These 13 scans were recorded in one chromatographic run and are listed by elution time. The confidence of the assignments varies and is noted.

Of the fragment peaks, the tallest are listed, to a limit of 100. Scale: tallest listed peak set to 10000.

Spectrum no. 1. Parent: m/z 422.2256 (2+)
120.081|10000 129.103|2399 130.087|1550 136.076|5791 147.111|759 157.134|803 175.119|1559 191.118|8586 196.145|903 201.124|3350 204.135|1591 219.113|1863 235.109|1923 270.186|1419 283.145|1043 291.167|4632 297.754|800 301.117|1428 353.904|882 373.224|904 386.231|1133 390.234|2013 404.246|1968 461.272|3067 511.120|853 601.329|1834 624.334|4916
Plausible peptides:
  AFYAVSGK as its M+1 isotope [0.99]
Mods: none
Annotated peaks: imm(F) at 120.081; y1-H2O at 129.103; y1-NH3 at 130.087; imm(Y) at 136.076; y1 at 147.111; a2 at 191.118; y2 at 204.135; b2 at 219.113; int YA at 235.109; y3 at 291.167; y4 at 390.234; y5 at 461.272; y6 at 624.334

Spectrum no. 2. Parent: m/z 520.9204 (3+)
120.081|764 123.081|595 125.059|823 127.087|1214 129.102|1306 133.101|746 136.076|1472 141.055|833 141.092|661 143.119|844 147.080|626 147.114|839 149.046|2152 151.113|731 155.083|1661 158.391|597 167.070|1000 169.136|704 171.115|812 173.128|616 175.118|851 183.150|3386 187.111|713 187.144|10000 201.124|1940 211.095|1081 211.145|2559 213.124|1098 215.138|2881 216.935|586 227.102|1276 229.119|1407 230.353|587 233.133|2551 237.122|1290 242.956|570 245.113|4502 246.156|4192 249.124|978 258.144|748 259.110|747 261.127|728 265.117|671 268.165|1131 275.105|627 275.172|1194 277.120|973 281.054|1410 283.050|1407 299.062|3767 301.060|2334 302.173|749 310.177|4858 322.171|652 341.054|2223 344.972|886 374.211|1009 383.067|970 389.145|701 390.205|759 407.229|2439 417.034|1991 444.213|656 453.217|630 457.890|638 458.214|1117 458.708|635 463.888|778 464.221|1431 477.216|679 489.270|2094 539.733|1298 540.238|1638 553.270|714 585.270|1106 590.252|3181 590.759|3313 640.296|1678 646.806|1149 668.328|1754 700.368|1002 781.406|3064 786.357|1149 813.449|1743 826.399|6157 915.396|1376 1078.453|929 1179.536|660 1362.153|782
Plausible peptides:
  LGPLTYENSHSDAR as its M+1 isotope [0.90]
Mods: none
Annotated peaks: imm(Y) at 136.076; a2 at 143.119; b2 at 171.115; y1 at 175.118; y2 at 246.156; b3 at 268.165; y9++ at 539.733; y9++ isotope at 540.238; y5 at 585.270; y10++ at 590.252; y10++ isotope at 590.759; y11++ at 646.806; y7 at 786.357; y8 at 915.396; y9 at 1078.453

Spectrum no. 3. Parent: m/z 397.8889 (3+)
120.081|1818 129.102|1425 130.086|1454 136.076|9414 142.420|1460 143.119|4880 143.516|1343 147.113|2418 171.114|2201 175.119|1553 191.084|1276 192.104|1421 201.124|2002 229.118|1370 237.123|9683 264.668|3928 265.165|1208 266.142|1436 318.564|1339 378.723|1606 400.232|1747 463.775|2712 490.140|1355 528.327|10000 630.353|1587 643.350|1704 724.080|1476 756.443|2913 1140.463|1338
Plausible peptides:
  TYGILDPQRK as its M+1 isotope [0.99]
Mods: none
Annotated peaks: y1-H2O at 129.102; y1-NH3 at 130.086; imm(Y) at 136.076; int GI-CO at 143.119; y1 at 147.113; int GI at 171.114; int LD-CO at 201.124; int LD at 229.118; a2 at 237.123; y4++ at 264.668; y6++ at 378.723; y8++ at 463.775; y4 at 528.327; y5 at 643.350; y6 at 756.443

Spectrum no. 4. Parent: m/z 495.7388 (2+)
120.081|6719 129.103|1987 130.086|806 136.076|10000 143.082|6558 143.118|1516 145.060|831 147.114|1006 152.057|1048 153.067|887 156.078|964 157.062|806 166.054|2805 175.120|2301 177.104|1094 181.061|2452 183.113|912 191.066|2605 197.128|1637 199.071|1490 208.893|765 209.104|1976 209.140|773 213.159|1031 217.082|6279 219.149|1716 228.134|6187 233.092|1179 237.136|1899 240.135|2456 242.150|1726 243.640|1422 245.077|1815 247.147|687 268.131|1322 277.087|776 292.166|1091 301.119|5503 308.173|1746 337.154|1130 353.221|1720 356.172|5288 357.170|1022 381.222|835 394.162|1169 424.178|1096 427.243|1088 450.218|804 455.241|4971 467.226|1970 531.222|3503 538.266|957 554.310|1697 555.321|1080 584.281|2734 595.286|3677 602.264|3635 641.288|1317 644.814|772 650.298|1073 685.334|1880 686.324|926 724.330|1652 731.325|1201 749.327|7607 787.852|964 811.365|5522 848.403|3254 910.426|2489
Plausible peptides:
  AAVFAHVEM(ox) [0.99]
Mods: oxidation on M9; Mass error: -1.0 ppm; Termini: one end was not made by the enzyme
Annotated peaks: imm(F) at 120.081; b2 at 143.082; y1 at 166.054; b3 at 242.150; y2-H2O at 277.087; int AHV at 308.173; int FAH at 356.172; y3 at 394.162; int VFAH at 455.241; y4-CH4SO at 467.226; y4 at 531.222; y5-CH4SO at 538.266; y5 at 602.264; y6-CH4SO at 685.334; y6-H2O at 731.325; y6 at 749.327; y7 at 848.403

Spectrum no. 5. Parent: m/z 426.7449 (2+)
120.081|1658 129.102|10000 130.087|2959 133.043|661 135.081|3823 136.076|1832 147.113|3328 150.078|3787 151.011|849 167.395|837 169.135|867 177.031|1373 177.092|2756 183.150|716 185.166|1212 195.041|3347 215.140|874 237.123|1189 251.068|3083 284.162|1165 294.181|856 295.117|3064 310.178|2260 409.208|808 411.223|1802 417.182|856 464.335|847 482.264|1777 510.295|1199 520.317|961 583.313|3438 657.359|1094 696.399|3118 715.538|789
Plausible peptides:
  GVITSTFK [0.99]
Mods: none; Mass error: -0.0 ppm
Annotated peaks: imm(F) at 120.081; a2 at 129.102; y1-NH3 at 130.087; y1 at 147.113; y2 at 294.181; y4 at 482.264; y5 at 583.313; y6 at 696.399

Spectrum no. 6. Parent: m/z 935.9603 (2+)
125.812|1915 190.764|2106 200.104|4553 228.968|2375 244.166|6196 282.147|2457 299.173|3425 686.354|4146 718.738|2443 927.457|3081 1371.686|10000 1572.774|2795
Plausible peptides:
  QAVSNPSGGLSDGSGLAEPK [0.60]
  another sequence or form [0.40]
Annotated peaks: b2 at 200.104; y2 at 244.166; b3-NH3 at 282.147; b3 at 299.173; y15++ at 686.354; parent-NH3++ at 927.457; y15 at 1371.686; y17 at 1572.774

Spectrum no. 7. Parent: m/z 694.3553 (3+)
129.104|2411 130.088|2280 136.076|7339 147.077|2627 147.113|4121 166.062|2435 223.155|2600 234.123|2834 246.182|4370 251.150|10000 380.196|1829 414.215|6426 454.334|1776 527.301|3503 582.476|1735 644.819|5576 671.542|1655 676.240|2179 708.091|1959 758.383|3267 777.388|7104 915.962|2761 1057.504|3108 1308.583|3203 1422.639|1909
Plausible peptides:
  LHYLPAGATVYFDRDDVK as its M+1 isotope [0.90]
Mods: none
Annotated peaks: y1-H2O at 129.104; y1-NH3 at 130.088; imm(Y) at 136.076; y1 at 147.113; a2 at 223.155; y2 at 246.182; b2 at 251.150; b3 at 414.215; b4 at 527.301; y14++ at 777.388; y8 at 1057.504

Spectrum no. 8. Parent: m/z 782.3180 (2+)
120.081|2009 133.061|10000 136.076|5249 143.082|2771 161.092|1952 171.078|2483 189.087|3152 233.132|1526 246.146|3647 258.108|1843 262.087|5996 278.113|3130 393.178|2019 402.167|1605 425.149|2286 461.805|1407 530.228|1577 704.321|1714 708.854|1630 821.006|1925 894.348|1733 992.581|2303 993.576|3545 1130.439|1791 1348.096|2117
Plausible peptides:
  STSGSMDDLYNM(ox)IN [0.85]
  another sequence or form [0.15]
Mods: oxidation on M12; Mass error: -0.9 ppm; Termini: one end was not made by the enzyme
Annotated peaks: y1 at 133.061; imm(Y) at 136.076; a2 at 161.092; b2-H2O at 171.078; b2 at 189.087; y2 at 246.146; b3-H2O at 258.108; int NM(ox) at 262.087; int YN at 278.113; y3 at 393.178; b5-H2O at 402.167; int YNM(ox) at 425.149; b9 at 894.348

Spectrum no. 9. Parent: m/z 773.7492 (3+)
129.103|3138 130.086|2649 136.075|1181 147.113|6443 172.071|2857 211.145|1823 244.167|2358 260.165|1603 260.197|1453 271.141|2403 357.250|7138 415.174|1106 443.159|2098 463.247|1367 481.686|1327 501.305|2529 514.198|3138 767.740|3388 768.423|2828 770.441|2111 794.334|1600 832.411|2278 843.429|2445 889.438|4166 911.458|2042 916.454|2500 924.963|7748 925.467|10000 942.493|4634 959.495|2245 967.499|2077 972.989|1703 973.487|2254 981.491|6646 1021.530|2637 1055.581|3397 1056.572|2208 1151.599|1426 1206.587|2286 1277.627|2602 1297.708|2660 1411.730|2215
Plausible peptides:
  ELDRESIVLLENHDNALPLK as its M+1 isotope [0.99]
Mods: none
Annotated peaks: y1-H2O at 129.103; y1-NH3 at 130.086; y1 at 147.113; int LP at 211.145; y2 at 260.197; y3 at 357.250; parent-NH3+++ at 767.740; y7 at 770.441; b14++ at 832.411; b7 at 843.429; b15++ at 889.438; b16-NH3++ at 916.454; b16++ at 924.963; b8-NH3 at 925.467; b8 at 942.493; b17-NH3++ at 972.989; b17-NH3++ isotope at 973.487; b17++ at 981.491; y9 at 1021.530; b9 at 1055.581; b11 at 1297.708; b12 at 1411.730

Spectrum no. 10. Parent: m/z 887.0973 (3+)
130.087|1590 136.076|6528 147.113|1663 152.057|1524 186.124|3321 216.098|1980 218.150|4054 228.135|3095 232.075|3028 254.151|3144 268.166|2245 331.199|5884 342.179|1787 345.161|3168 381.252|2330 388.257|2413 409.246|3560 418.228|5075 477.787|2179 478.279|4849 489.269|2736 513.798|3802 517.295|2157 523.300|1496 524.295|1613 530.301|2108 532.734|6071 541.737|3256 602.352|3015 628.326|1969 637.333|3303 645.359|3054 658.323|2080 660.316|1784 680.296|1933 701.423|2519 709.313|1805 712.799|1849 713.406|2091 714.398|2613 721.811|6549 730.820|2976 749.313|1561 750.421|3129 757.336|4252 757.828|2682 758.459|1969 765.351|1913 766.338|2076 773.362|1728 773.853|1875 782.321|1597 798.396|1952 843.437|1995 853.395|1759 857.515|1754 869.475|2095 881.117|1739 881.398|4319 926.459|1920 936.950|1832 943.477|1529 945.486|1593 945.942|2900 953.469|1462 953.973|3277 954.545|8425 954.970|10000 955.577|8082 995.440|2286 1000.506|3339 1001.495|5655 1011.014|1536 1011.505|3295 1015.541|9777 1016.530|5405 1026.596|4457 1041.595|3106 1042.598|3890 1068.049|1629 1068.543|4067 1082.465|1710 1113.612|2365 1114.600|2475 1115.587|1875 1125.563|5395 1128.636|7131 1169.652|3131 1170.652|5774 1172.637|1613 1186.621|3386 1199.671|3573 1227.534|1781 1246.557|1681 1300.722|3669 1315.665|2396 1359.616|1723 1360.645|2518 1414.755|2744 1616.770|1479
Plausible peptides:
  N(deam)HHQTYVNSYNTAIEQLQEAVAK [0.70]
  NHHQ(deam)TYVNSYNTAIEQLQEAVAK [0.20]
Localization is not certain.
Annotated peaks (first sequence): y1-NH3 at 130.087; imm(Y) at 136.076; y1 at 147.113; y2 at 218.150; y4 at 388.257; y5 at 517.295; b9-H2O++ at 532.734; b9++ at 541.737; y6-NH3 at 628.326; y6 at 645.359; b11++ at 680.296; b12-H2O++ at 721.811; b12++ at 730.820; b13-H2O++ at 757.336; b13-NH3++ at 757.828; b13++ at 766.338; b6 at 782.321; a7 at 853.395; y8-NH3 at 869.475; b7 at 881.398; b8 at 995.440; y9 at 1015.541; b9 at 1082.465; y10 at 1128.636; y11 at 1199.671; b10-H2O at 1227.534; y12 at 1300.722; y13 at 1414.755

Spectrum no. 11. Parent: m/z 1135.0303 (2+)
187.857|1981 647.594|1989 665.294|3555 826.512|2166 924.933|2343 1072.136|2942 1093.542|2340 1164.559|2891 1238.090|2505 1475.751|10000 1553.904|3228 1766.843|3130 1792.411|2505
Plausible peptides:
  ENSNGYQPTLASEIVNNDFR as its M+1 isotope [0.85]
  another sequence or form [0.15]
Mods: none
Annotated peaks: y5 at 665.294; y9 at 1093.542; y10 at 1164.559; y13 at 1475.751; y15 at 1766.843

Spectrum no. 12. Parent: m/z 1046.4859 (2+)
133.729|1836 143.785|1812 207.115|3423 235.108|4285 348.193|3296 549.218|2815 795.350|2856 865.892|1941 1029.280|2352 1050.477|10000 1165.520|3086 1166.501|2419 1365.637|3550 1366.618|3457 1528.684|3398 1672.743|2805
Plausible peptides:
  SFIAGSYSIDPASFVDDDGK as its M+1 isotope [0.90]
Mods: none
Annotated peaks: a2 at 207.115; b2 at 235.108; b3 at 348.193; y5 at 549.218; y7 at 795.350; y10 at 1050.477; y13 at 1365.637; y14 at 1528.684; y16 at 1672.743

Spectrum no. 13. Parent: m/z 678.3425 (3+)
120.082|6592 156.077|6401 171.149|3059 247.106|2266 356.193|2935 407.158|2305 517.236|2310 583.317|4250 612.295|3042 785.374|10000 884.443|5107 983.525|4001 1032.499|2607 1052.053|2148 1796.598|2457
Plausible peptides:
  SGFDSVGVTSIVVSDLNSLH [0.90]
Mods: none; Mass error: -2.8 ppm; Termini: one end was not made by the enzyme
Annotated peaks: imm(F) at 120.082; y1 at 156.077; y3 at 356.193; b4 at 407.158; y5 at 583.317; y7 at 785.374; y8 at 884.443; y9 at 983.525; b11-H2O at 1032.499

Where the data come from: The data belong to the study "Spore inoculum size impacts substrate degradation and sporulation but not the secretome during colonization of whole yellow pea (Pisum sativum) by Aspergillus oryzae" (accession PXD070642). The study's record names Lathyrus oleraceus and Aspergillus oryzae RIB40. The study asks how spore inoculum size affects solid-state fermentation of whole yellow pea by Aspergillus oryzae, grown for 7 days. Aqueous extracts of colonized peas from different inoculum sizes were compared by secretome proteomics, alongside enzyme assays, colonization, biomass loss and sporulation. Experimental condition: material: aqueous extract of colonized pea; time: 7 days; medium: whole yellow pea (solid-state fermentation). Peptides were produced with trypsin as the protease. Measurements were performed with Orbitrap Exploris 480 as the instrument.